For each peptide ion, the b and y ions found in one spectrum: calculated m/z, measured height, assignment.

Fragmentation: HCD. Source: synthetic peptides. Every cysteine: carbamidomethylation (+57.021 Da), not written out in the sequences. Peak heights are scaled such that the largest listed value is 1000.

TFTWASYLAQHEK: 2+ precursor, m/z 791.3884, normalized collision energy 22
- 1435.66:54 b12
- 1333.65:282 y11
- 1306.62:28 b11
- 1232.61:318 y10
- 1169.56:26 b10
- 1046.53:640 y9
- 975.49:741 y8
- 970.47:30 b8
- 888.46:223 y7
- 857.38:30 b7
- 740.86:56 y12 2+
- 725.39:240 y6
- 694.32:20 b6
- 667.33:1000 y11 2+
- 616.81:250 y10 2+
- 612.31:310 y5
- 607.29:142 b5
- 541.27:145 y4
- 536.25:57 b4
- 523.77:25 y9 2+
- 413.21:180 y3
- 350.17:248 b3
- 276.16:82 y2
- 249.12:267 b2
- 147.11:70 y1

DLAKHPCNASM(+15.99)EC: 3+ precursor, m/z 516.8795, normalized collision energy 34
- 1094.50:9 b10
- 1007.47:17 b9
- 936.44:11 b8
- 685.79:31 b12 2+
- 621.27:38 b11 2+
- 565.31:54 b5
- 547.76:90 b10 2+
- 504.24:106 b9 2+
- 468.72:74 b8 2+
- 455.13:10 y3
- 428.25:11 b4
- 411.70:14 b7 2+
- 308.09:45 y2
- 300.16:43 b3
- 283.16:10 b5 2+
- 229.12:186 b2
- 179.05:1000 y1

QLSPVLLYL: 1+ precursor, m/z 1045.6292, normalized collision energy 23
- 914.53:947 b8
- 804.49:213 y7
- 751.47:1000 b7
- 717.45:597 y6
- 638.39:532 b6
- 525.30:281 b5
- 521.33:31 y4
- 426.23:21 b4
- 329.18:80 b3
- 295.17:37 y2
- 242.15:72 b2

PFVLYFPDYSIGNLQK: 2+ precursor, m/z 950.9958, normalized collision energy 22
- 1557.79:181 y13
- 1444.71:325 y12
- 1281.65:568 y11
- 1142.56:73 b9
- 1134.58:1000 y10
- 828.94:96 y14 2+
- 767.41:767 b6
- 759.44:68 y7
- 620.34:607 b5
- 559.32:109 y5
- 457.28:422 b4
- 344.20:587 b3
- 245.13:280 b2
- 147.11:46 y1

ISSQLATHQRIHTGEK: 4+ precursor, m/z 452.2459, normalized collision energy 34
- 1206.63:20 y10
- 1122.60:14 b10
- 1105.59:35 y9
- 968.53:98 y8
- 840.47:59 y7
- 803.43:55 y14 2+
- 759.91:163 y13 2+
- 695.88:1000 y12 2+
- 686.88:240 b12 2+
- 684.37:38 y6
- 639.34:804 y11 2+
- 603.82:413 y10 2+
- 571.28:120 y5
- 564.96:50 y15 3+
- 553.30:321 y9 2+
- 535.95:34 y14 3+
- 484.77:125 y8 2+
- 464.26:24 y12 3+
- 434.22:257 y4
- 426.56:34 y11 3+
- 420.74:40 y7 2+
- 416.21:100 b4
- 369.20:20 y9 3+
- 333.18:145 y3
- 276.16:31 y2
- 201.12:128 b2
- 147.11:194 y1

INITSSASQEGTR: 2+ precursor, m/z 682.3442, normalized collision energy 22
- 1250.60:45 y12
- 1189.57:19 b12
- 1136.55:385 y11
- 1031.50:33 b10
- 1023.47:1000 y10
- 922.42:735 y9
- 835.39:393 y8
- 748.36:257 y7
- 687.37:79 b7
- 677.32:349 y6
- 625.80:79 y12 2+
- 616.33:51 b6
- 590.29:82 y5
- 568.78:230 y11 2+
- 529.30:71 b5
- 512.24:43 y10 2+
- 462.23:94 y4
- 461.71:23 y9 2+
- 442.27:264 b4
- 341.22:329 b3
- 333.19:96 y3
- 276.17:31 y2
- 228.13:903 b2
- 175.12:49 y1

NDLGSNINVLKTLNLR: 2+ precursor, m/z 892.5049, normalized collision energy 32
- 1554.93:47 y14
- 1496.81:10 b14
- 1441.85:506 y13
- 1384.83:216 y12
- 1297.80:236 y11
- 1269.68:18 b12
- 1183.75:301 y10
- 1168.63:10 b11
- 1070.67:1000 y9
- 1040.54:21 b10
- 956.63:308 y8
- 927.45:98 b9
- 857.56:763 y7
- 835.48:89 y15 2+
- 828.38:53 b8
- 777.97:555 y14 2+
- 744.47:533 y6
- 721.43:352 y13 2+
- 714.34:175 b7
- 692.92:181 y12 2+
- 649.40:135 y11 2+
- 616.38:635 y5
- 601.26:100 b6
- 592.38:65 y10 2+
- 535.84:69 y9 2+
- 515.33:223 y4
- 487.21:74 b5
- 402.25:173 y3
- 400.18:142 b4
- 343.16:376 b3
- 288.20:78 y2
- 230.08:682 b2
- 175.12:184 y1

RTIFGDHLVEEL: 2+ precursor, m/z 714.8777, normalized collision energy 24
- 1168.61:37 b10
- 1058.52:18 y9
- 1039.57:160 b9
- 940.50:135 b8
- 911.45:12 y8
- 827.42:91 b7
- 739.40:34 y6
- 690.36:70 b6
- 649.33:1000 b11 2+
- 602.34:19 y5
- 584.81:621 b10 2+
- 575.33:11 b5
- 520.29:428 b9 2+
- 518.31:26 b4
- 489.26:36 y4
- 470.75:371 b8 2+
- 414.21:162 b7 2+
- 390.19:64 y3
- 371.24:28 b3
- 261.14:36 y2
- 132.10:55 y1

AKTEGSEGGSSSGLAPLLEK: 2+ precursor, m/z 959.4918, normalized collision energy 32
- 1488.75:182 y16
- 1319.61:299 b15
- 1248.57:70 b14
- 1215.66:269 y13
- 1101.61:81 y11
- 1014.58:58 y10
- 923.97:65 y19 2+
- 840.52:68 y8
- 703.33:139 b7
- 670.41:340 y6
- 599.38:1000 y5
- 430.23:75 b4
- 389.24:277 y3
- 301.19:53 b3
- 276.16:177 y2
- 200.14:157 b2
- 147.11:81 y1

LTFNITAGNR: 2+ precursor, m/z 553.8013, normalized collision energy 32
- 993.51:146 y9
- 892.46:573 y8
- 745.40:522 y7
- 631.35:349 y6
- 589.33:37 b5
- 518.27:1000 y5
- 497.26:6 y9 2+
- 476.25:112 b4
- 446.74:17 y8 2+
- 417.22:265 y4
- 373.20:5 y7 2+
- 362.21:14 b3
- 346.18:140 y3
- 316.18:11 y6 2+
- 289.16:17 y2
- 215.14:226 b2
- 175.12:51 y1

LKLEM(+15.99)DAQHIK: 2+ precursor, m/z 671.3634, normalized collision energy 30
- 1100.54:1000 y9
- 1082.53:220 b9
- 987.46:512 y8
- 945.47:131 b8
- 858.41:120 y7
- 746.38:107 b6
- 614.82:526 y10 2+
- 598.31:270 b10 2+
- 596.35:246 y5
- 550.77:248 y9 2+
- 541.77:654 b9 2+
- 397.26:127 y3
- 355.27:100 b3
- 260.20:284 y2
- 242.19:427 b2
- 147.11:243 y1

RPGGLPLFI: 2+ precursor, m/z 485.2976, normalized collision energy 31
- 838.49:306 b8
- 691.42:1000 b7
- 578.34:27 b6
- 489.31:17 y4
- 481.29:345 b5
- 419.75:16 b8 2+
- 346.22:28 b7 2+
- 289.67:132 b6 2+
- 279.17:299 y2
- 132.10:181 y1

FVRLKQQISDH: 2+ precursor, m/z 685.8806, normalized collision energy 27
- 1215.68:580 b10
- 1124.62:13 y9
- 1100.66:114 b9
- 1013.63:234 b8
- 968.52:37 y8
- 900.54:90 b7
- 855.43:23 y7
- 772.48:83 b6
- 727.34:59 y6
- 644.42:142 b5
- 612.35:20 y10 2+
- 608.35:522 b10 2+
- 599.28:39 y5
- 562.81:43 y9 2+
- 550.83:34 b9 2+
- 516.33:31 b4
- 507.32:64 b8 2+
- 471.22:114 y4
- 450.77:21 b7 2+
- 403.25:76 b3
- 386.75:7 b6 2+
- 358.14:395 y3
- 271.10:239 y2
- 247.14:17 b2
- 156.08:1000 y1